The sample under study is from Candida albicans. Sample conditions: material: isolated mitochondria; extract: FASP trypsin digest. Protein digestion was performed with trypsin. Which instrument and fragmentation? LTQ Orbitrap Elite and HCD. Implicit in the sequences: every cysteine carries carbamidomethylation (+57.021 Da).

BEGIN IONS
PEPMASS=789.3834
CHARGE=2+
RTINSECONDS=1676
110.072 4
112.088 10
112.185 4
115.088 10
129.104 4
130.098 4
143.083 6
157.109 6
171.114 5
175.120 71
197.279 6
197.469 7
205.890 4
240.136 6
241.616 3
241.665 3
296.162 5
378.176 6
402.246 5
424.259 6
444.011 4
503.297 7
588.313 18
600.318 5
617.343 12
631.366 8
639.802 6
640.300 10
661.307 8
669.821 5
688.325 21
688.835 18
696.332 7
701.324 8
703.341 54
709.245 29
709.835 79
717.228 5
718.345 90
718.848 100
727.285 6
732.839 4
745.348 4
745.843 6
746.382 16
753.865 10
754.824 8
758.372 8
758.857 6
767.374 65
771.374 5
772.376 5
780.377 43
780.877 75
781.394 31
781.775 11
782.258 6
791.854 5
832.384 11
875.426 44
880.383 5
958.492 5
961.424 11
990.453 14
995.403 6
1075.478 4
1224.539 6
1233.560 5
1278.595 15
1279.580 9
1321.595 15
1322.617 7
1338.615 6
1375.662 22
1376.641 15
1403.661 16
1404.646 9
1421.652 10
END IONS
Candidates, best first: no confident match
Precursor neutral mass: 1576.752 Da